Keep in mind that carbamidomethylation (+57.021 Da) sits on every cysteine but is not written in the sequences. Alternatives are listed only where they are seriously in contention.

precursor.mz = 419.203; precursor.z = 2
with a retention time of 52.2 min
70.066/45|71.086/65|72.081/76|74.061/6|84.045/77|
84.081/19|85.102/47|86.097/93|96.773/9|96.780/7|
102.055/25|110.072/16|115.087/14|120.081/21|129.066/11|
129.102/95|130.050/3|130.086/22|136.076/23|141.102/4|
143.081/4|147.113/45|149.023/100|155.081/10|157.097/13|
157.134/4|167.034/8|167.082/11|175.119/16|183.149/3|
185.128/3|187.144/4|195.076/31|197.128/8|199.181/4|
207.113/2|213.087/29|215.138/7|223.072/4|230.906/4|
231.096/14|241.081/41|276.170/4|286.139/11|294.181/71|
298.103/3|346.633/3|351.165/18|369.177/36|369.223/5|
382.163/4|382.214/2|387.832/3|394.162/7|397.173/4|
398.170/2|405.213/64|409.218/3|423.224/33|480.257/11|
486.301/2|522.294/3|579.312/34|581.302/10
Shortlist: {"EEGVEFK": "secure"}
PTMs: none
Chemical formula: C37H56N8O14
Calculated monoisotopic mass: 836.3916 Da
Protein: Glutamate synthase [NADPH] small chain (gltD, P09832)
Protein's organism: Escherichia coli
Fragment ions: imm V (72.081), imm E-H2O (84.045), imm K-NH3 (84.081), a1 (102.055), imm F (120.081), y1-H2O (129.102), y1-NH3 (130.086), y1 (147.113), a2 (231.096), b2-H2O (241.081), y2-H2O (276.170), EGV internal (286.139), y2 (294.181), b3-H2O (298.103), b4-H2O (397.173), y3-H2O (405.213), y3 (423.224), y4 (522.294), y5 (579.312)

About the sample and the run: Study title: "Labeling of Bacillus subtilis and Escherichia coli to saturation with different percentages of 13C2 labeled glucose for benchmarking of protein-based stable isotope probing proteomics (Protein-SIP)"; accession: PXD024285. Organisms in this study: Escherichia coli and Bacillus subtilis subsp. subtilis 6051-HGW. Experimental condition: strain: K12; material: cells; medium: M9 minimal medium with glucose; treatment: glucose-2-13C labeling; dose: 0% 13C2 glucose (natural abundance). Protein cleavage by trypsin. MS/MS on Q Exactive Plus, fragmentation by HCD.